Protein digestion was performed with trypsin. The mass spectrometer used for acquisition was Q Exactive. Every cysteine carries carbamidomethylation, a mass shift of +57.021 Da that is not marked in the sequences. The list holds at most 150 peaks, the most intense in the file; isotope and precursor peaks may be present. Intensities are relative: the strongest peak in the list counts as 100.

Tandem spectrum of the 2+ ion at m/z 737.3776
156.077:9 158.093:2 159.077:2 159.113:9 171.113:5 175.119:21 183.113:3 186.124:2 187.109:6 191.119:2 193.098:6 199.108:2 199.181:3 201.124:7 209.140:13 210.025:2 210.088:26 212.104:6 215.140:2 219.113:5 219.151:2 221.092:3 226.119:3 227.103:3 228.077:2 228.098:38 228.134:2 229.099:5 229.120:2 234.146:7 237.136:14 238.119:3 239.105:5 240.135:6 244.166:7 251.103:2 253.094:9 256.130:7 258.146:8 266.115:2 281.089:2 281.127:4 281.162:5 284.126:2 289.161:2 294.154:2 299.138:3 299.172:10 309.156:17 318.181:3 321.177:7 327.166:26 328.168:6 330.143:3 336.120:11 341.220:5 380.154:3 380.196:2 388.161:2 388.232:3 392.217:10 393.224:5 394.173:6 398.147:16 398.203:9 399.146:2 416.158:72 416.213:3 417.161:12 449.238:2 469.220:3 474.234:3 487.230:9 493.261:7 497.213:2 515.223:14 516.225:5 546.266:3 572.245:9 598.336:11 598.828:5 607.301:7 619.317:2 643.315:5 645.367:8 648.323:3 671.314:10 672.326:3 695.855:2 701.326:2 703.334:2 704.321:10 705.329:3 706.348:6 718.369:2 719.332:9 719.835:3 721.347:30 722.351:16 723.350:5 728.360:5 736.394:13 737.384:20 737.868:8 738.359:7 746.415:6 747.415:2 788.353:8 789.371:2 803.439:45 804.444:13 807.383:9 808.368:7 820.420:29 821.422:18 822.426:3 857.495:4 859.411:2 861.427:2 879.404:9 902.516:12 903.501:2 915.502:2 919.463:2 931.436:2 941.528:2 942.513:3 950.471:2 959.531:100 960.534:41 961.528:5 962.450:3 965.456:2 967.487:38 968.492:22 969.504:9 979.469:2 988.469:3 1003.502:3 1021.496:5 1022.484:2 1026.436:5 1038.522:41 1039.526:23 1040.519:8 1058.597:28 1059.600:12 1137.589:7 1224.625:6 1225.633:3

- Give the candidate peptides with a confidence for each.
  YDHVGVGTGTVVNR, firm, 99%

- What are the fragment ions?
  175.119 = y1 +R; 289.161 = y2 +N; 388.232 = y3 +V; 645.367 = y6 +GTV; 746.415 = y7 +T; 803.439 = y8 +G; 902.516 = y9 +V; 959.531 = y10 +G; 1058.597 = y11 +V; 598.336 = y12++ +H; 416.158 = b3 +YDH; 515.223 = b4 +V; 572.245 = b5 +G; 671.314 = b6 +V; 158.093 = y1-NH3; 941.528 = y10-H2O; 942.513 = y10-NH3; 398.147 = b3-H2O; 497.213 = b4-H2O; 251.103 = a2; 388.161 = a3; 487.230 = a4; 728.360 = parent-H2O++; 240.135 = internal VGT-H2O; 258.146 = internal VGT; 393.224 = internal HVGV; 417.161 = b3 isotope; 516.225 = b4 isotope; 747.415 = y7 isotope; 804.444 = y8 isotope; 960.534 = y10 isotope; 1059.600 = y11 isotope

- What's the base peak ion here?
  The peak at m/z 959.531 is assigned to y10, which represents the last 10 residues (GVGTGTVVNR), charge 1+.

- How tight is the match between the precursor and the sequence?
  +2.3 ppm, based on a calculated m/z of 737.3759.

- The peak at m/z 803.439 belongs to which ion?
  Assignment for m/z 803.439: y8, i.e. the last 8 residues (GTGTVVNR), charge 1+.

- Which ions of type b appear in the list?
  b3, b4, b5 and b6.